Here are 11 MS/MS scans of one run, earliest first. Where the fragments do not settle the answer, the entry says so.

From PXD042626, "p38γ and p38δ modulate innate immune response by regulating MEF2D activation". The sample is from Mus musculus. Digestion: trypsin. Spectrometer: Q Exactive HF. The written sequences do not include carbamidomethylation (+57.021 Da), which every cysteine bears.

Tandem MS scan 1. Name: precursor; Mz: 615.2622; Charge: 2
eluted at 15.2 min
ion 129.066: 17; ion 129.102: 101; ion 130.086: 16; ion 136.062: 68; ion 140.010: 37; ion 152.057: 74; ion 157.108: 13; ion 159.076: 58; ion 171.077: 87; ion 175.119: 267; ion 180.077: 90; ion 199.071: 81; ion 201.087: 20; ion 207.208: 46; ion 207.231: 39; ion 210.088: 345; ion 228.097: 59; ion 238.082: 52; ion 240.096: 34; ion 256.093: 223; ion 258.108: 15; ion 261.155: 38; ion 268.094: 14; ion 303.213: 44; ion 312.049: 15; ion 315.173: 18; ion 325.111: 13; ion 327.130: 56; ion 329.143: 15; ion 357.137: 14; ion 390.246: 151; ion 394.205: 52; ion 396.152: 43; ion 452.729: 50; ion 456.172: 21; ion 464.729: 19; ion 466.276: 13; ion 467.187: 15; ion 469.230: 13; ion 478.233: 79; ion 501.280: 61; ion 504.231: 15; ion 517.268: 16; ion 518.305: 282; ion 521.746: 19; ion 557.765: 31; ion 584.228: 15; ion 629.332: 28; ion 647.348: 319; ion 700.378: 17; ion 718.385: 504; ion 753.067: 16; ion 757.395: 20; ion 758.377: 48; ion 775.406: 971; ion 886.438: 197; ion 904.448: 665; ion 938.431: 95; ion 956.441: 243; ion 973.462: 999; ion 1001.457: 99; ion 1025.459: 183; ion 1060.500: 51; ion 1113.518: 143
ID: ASS(ph)EGAEQSKR
Probability correct: 98%
Assigned peaks: 973.462 -> y9-H3PO4 | 775.406 -> y7 | 904.448 -> y8 | 718.385 -> y6 | 647.348 -> y5 | 518.305 -> y4 | 175.119 -> y1 | 886.438 -> y8-H2O | 390.246 -> y3 | 501.280 -> y4-NH3 | 228.097 -> b3-H3PO4 | 159.076 -> b2 | 1060.500 -> y10-H3PO4 | 452.729 -> y8++ | 758.377 -> y7-NH3 | 303.213 -> y2 | 240.096 -> internal EQ-H2O | 629.332 -> y5-H2O | 201.087 -> internal AE | 757.395 -> y7-H2O | 315.173 -> y5-H2O++ | 700.378 -> y6-H2O | 129.066 -> internal GA | 258.108 -> internal EQ | 357.137 -> b4-H3PO4 | 157.108 -> y1-H2O

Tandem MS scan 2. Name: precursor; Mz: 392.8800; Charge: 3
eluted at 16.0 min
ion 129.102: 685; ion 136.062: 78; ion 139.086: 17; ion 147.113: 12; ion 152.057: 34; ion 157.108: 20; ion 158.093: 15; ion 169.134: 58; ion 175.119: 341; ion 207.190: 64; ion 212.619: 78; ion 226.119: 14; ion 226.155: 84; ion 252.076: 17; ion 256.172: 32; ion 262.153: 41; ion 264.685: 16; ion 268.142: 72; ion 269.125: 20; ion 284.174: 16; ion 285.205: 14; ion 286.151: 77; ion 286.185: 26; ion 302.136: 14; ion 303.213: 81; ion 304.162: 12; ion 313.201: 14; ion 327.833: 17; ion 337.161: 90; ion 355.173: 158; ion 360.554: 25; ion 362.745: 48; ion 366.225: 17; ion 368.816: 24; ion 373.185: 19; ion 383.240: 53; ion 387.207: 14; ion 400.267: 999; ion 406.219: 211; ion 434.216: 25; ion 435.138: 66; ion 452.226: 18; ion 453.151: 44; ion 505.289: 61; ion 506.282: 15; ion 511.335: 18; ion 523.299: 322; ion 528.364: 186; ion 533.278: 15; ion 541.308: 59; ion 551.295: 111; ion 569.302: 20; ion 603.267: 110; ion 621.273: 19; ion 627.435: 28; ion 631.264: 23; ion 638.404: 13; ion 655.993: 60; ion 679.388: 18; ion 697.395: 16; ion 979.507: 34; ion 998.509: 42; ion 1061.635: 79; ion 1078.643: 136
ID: ERS(ph)PVKPKR
Probability correct: 99%
Assigned peaks: 400.267 -> y3 | 175.119 -> y1 | 528.364 -> y4 | 355.173 -> b3-H3PO4 | 551.295 -> b5-H3PO4 | 226.155 -> internal KP | 303.213 -> y2 | 286.151 -> b2 | 268.142 -> b2-H2O | 435.138 -> b3-H2O | 383.240 -> y3-NH3 | 362.745 -> y6++ | 453.151 -> b3 | 256.172 -> y4-NH3++ | 627.435 -> y5 | 286.185 -> y2-NH3 | 631.264 -> b5-H2O | 269.125 -> b2-NH3 | 157.108 -> y1-H2O | 679.388 -> b6-H3PO4 | 511.335 -> y4-NH3 | 452.226 -> b4-H3PO4 | 264.685 -> y4++ | 158.093 -> y1-NH3 | 387.207 -> precursor-NH3+++ | 285.205 -> y2-H2O

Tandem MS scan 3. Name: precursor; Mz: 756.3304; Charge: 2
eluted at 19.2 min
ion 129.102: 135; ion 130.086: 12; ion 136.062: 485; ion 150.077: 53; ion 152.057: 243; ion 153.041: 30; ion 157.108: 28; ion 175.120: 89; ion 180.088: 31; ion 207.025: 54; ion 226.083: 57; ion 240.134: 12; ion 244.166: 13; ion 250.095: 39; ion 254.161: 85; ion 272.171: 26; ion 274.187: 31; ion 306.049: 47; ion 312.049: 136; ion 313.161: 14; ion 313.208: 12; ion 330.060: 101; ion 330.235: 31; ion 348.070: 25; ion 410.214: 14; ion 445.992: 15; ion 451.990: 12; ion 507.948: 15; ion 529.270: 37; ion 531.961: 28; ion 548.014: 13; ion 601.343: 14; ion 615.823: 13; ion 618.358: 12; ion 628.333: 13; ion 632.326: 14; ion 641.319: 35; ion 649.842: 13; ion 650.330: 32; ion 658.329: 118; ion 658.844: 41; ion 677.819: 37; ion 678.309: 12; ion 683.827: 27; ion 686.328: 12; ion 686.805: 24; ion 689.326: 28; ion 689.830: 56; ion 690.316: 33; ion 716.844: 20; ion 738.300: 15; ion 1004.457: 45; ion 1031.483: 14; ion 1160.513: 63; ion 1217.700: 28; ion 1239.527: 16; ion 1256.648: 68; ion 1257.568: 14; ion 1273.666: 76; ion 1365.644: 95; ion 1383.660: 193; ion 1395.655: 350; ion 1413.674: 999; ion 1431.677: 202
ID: RPSS(ph)GGEEEEKAR
Probability correct: 60%
Also possible: RPS(ph)SGGEEEEKAR (25%)
Assigned peaks under the best match: 175.120 -> y1 | 254.161 -> b2 | 1160.513 -> y11-H3PO4 | 1004.457 -> y9 | 157.108 -> y1-H2O | 1257.568 -> y12-H3PO4 | 410.214 -> b4-H3PO4 | 632.326 -> y5

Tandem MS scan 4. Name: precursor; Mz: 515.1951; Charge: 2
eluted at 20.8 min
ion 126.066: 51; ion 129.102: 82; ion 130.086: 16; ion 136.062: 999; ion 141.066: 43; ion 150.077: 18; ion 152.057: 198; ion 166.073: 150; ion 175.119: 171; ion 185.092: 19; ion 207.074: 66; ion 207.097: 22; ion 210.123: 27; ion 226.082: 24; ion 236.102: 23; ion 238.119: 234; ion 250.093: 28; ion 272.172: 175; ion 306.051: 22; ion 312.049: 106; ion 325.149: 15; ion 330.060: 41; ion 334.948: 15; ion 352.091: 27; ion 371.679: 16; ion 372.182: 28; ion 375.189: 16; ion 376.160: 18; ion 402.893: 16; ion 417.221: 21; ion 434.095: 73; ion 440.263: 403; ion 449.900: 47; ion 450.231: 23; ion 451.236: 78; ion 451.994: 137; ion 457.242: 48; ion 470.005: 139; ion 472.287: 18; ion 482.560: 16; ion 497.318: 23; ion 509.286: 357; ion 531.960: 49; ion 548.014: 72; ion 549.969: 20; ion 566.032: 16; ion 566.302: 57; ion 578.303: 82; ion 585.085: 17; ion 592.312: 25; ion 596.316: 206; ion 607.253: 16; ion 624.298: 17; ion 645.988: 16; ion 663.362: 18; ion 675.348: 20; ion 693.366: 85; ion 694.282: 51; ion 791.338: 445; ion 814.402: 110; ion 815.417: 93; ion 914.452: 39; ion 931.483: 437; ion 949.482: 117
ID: S(ph)APSS(ph)PAPR
Probability correct: 99%
Assigned peaks: 791.338 -> y7 | 440.263 -> y4 | 509.286 -> y5-H3PO4 | 238.119 -> b3-H3PO4 | 596.316 -> y6-H3PO4 | 272.172 -> y2 | 175.119 -> y1 | 693.366 -> y7-H3PO4 | 694.282 -> y6 | 141.066 -> b2-H3PO4 | 352.091 -> internal PSS(ph) | 607.253 -> y5 | 325.149 -> b4-H3PO4

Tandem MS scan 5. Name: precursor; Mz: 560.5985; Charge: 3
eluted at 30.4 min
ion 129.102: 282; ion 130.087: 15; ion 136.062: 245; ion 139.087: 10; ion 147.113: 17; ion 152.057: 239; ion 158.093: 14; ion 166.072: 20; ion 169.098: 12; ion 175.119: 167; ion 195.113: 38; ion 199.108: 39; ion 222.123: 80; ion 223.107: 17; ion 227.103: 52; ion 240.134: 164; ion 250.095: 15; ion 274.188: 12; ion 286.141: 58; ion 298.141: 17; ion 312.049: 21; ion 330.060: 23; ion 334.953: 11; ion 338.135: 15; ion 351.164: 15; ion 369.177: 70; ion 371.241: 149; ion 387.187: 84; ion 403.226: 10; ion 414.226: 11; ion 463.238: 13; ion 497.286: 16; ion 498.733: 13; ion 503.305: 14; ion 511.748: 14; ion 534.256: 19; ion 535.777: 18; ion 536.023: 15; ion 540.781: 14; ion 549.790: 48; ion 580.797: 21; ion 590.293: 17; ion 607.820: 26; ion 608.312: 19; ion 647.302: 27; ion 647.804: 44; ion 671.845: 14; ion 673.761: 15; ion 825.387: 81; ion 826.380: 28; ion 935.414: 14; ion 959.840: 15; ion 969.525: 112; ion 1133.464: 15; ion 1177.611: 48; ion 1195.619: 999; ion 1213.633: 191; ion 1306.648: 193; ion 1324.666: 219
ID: EKEPEAASSRGS(ph)PVR
Probability correct: 90%
Also possible: EKEPEAASS(ph)RGSPVR (5%)
Assigned peaks under the best match: 1195.619 -> y12-H3PO4 | 1324.666 -> y13-H3PO4 | 175.119 -> y1 | 240.134 -> b2-H2O | 371.241 -> y3 | 969.525 -> y10-H3PO4 | 387.187 -> b3 | 369.177 -> b3-H2O | 227.103 -> internal EP | 549.790 -> y11-H3PO4++ | 199.108 -> internal EP-CO | 647.302 -> y12++ | 534.256 -> y10++ | 298.141 -> b5-H2O++ | 497.286 -> y5-H3PO4 | 158.093 -> y1-NH3 | 498.733 -> y9++ | 274.188 -> y2 | 414.226 -> y8-H3PO4++

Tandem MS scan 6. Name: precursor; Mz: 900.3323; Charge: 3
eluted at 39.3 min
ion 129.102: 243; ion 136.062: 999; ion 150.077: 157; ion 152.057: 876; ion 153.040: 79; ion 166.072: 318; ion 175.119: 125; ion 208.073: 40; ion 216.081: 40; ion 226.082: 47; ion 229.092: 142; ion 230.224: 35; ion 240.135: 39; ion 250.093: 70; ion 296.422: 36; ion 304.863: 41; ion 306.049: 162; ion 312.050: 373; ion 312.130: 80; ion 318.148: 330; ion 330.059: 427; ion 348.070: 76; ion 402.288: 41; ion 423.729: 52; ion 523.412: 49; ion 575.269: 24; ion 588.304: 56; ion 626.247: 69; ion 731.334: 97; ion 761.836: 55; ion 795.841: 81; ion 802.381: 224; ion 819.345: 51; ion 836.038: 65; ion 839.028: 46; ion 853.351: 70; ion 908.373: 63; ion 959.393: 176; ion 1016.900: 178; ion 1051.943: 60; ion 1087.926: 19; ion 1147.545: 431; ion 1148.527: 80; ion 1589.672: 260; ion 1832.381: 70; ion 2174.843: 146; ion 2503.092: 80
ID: NNT(ph)AADT(ph)EDEESDGEDRGGGTSGVR
Probability correct: 50%
Also possible: NNT(ph)AADTEDEES(ph)DGEDRGGGTSGVR (35%); something else (15%)
Assigned peaks under the best match: 1147.545 -> y12 | 1589.672 -> y16-H2O | 1016.900 -> y19++ | 229.092 -> b2 | 175.119 -> y1 | 795.841 -> y16-NH3++ | 312.130 -> b3-H3PO4 | 853.351 -> y17-NH3++ | 423.729 -> y9++

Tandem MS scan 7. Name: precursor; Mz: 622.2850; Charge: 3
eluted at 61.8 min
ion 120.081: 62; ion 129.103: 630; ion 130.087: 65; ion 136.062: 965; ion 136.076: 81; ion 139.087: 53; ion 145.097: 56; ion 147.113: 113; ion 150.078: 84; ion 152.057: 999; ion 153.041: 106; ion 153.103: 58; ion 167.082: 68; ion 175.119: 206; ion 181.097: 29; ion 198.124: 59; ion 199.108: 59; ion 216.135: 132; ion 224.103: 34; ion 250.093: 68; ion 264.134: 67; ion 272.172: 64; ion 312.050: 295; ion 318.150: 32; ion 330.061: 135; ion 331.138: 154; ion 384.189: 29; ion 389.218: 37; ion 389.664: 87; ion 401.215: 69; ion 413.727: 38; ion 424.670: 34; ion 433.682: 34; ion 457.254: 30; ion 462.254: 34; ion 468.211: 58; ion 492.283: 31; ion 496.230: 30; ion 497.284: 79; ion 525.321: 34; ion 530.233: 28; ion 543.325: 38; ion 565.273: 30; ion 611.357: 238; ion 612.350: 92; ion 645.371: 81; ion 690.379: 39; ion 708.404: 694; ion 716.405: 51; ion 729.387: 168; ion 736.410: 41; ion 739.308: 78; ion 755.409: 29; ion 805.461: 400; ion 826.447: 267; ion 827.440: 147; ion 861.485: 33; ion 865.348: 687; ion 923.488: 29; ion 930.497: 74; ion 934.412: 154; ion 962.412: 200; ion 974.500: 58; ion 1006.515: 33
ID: SDRHQDGS(ph)PPPPLPER
Probability correct: 95%
Assigned peaks: 708.404 -> y6 | 865.348 -> b8-H3PO4 | 805.461 -> y7 | 611.357 -> y5 | 175.119 -> y1 | 962.412 -> b9-H3PO4 | 389.664 -> b7-H2O++ | 739.308 -> b6 | 401.215 -> y3 | 389.218 -> internal PPPP | 496.230 -> b4 | 384.189 -> y3-NH3 | 530.233 -> b10-H3PO4++

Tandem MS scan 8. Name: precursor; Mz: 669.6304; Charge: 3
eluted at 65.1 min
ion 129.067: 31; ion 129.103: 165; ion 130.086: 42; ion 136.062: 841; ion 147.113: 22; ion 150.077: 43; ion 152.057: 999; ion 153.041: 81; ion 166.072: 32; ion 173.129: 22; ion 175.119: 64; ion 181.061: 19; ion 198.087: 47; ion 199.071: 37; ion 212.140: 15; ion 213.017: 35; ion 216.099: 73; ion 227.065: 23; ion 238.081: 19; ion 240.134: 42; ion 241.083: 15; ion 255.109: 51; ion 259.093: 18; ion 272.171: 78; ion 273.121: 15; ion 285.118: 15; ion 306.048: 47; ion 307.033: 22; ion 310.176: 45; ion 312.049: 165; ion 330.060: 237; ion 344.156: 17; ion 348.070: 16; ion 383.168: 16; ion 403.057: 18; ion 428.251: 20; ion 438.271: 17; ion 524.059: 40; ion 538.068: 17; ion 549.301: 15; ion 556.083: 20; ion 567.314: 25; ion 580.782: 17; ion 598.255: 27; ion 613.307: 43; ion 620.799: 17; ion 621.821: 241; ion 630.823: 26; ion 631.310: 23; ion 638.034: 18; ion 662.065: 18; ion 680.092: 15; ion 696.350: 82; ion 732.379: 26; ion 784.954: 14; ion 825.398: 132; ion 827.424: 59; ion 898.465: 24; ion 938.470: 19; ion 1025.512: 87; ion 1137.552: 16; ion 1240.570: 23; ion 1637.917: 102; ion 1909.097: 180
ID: TNS(ph)QGQASQSLEEEKYK
Probability correct: 75%
Also possible: TNSQGQAS(ph)QSLEEEKYK (10%); something else (15%)
Assigned peaks under the best match: 129.103 -> y1-H2O | 825.398 -> y6 | 1025.512 -> y8 | 696.350 -> y5 | 216.099 -> b2 | 198.087 -> b2-H2O | 310.176 -> y2 | 130.086 -> y1-NH3 | 199.071 -> b2-NH3 | 598.255 -> b6-H3PO4 | 567.314 -> y4 | 147.113 -> y1 | 938.470 -> y7 | 620.799 -> y10++ | 438.271 -> y3 | 285.118 -> b3-H3PO4 | 549.301 -> y4-H2O

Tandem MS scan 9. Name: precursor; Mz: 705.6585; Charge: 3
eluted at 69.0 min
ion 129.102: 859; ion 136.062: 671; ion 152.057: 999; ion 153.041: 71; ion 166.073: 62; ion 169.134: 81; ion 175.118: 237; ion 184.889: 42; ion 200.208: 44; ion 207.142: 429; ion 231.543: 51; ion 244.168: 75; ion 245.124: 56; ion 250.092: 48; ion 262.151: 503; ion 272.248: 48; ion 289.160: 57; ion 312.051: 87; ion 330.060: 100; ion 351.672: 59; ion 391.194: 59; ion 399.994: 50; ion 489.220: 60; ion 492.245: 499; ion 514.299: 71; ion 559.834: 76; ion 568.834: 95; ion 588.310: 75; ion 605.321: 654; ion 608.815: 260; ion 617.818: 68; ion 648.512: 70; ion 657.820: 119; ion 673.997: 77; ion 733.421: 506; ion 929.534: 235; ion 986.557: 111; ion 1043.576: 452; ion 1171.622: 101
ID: KMNDS(ph)NSSGAGGPVKITESR
Probability correct: 35%
Also possible: KMNDSNS(ph)SGAGGPVKITESR (30%); KMNDSNSS(ph)GAGGPVKITESR (30%)
Assigned peaks under the best match: 605.321 -> y5 | 733.421 -> y6 | 262.151 -> y2 | 492.245 -> y4 | 1043.576 -> y10 | 175.118 -> y1 | 929.534 -> y8 | 986.557 -> y9 | 1171.622 -> y12 | 588.310 -> y5-NH3 | 489.220 -> b4 | 391.194 -> y3 | 245.124 -> y2-NH3

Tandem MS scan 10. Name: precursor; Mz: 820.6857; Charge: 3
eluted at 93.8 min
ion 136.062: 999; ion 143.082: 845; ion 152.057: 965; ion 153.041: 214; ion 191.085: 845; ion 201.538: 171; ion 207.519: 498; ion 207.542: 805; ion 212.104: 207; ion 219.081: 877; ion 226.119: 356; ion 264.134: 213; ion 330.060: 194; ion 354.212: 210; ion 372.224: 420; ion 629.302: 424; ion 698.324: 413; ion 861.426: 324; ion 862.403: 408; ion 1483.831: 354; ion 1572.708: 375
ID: SMLQT(ph)PPDQNLSGSKS(ph)PCPQK
Probability correct: 70%
Also possible: SMLQTPPDQNLS(ph)GSKS(ph)PCPQK (10%); something else (20%)
Assigned peaks under the best match: 219.081 -> b2 | 191.085 -> a2 | 629.302 -> y5 | 372.224 -> y3 | 698.324 -> y6-H3PO4 | 861.426 -> y16-H3PO4++ | 354.212 -> y3-H2O

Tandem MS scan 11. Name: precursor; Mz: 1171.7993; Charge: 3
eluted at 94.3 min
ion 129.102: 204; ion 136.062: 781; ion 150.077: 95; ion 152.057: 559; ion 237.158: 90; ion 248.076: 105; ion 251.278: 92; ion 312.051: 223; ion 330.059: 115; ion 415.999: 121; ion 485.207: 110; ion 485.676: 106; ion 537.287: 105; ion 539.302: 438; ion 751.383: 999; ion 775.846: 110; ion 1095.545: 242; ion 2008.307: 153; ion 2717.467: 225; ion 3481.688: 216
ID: SNT(ph)PMGDKDDDDDDDADEKMQSSGIPDGGHIR
Probability correct: 40%
Also possible: S(ph)NTPMGDKDDDDDDDADEKMQSSGIPDGGHIR (15%); something else (45%)
Assigned peaks under the best match: 751.383 -> y7 | 539.302 -> y5 | 1095.545 -> y11